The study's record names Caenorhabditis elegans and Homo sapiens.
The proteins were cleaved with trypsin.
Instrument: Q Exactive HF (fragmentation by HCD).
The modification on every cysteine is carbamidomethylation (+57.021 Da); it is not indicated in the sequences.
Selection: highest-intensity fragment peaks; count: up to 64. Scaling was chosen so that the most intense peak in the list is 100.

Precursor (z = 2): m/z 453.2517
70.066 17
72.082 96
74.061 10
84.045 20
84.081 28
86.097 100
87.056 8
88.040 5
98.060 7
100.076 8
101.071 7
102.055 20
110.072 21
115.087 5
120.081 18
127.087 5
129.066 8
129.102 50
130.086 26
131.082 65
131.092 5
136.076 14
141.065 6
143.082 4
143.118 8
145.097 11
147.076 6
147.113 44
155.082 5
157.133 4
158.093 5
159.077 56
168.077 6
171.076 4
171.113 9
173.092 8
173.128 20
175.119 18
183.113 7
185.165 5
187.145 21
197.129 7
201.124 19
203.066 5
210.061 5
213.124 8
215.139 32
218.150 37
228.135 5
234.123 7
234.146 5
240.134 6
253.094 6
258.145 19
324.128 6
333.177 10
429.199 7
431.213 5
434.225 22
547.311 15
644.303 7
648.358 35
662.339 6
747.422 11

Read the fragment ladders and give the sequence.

Neutral mass 904.489 Da (precursor m/z 453.2517, 2+).

Here is the y series, read from the C-terminus and starting from water plus a proton (19.018):
y1 147.113: +128.095 = K
y2 218.150: +71.037 = A
y3 333.177: +115.027 = D
y4 434.225: +101.048 = T
y5 547.311: +113.086 = L/I
y6 648.358: +101.047 = T
y7 747.422: +99.064 = V
Remaining mass between the last y ion and MH+: 158.07 = a gap consistent with A + S, or G + T

b ions: N-terminus first, starting mass one proton (1.007):
b2 159.077: +158.070 = a gap consistent with A + S, or G + T
b3 258.145: +99.068 = V

From these steps alone: <158.070>VTLTDAK. Leu and Ile weigh the same, so both are written L.

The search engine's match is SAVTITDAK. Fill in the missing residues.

SA accounts for the 158.070 gap (calc. 158.069).
Calculated mass 904.487 Da; observed 904.489 Da.

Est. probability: 0.99
Assigned peaks: 147.11 y_1+ | 218.15 y_2+ | 333.18 y_3+ | 434.23 y_4+ | 547.31 y_5+ | 648.36 y_6+ | 747.42 y_7+ | 159.08 b_2+ | 258.15 b_3+ | 129.10 y_1-H2O+ | 130.09 y_1-NH3+ | 201.12 y_2-NH3+ | 141.07 b_2-H2O+ | 240.13 b_3-H2O+ | 131.08 a_2+ | 143.12 int. AV-CO | 171.11 int. AV | 187.15 int. TI-CO | 197.13 int. TI-H2O | 215.14 int. TI | 431.21 int. TITD | 72.08 immonium V | 74.06 immonium T | 84.08 immonium K-NH3 | 86.10 immonium L/I | 88.04 immonium D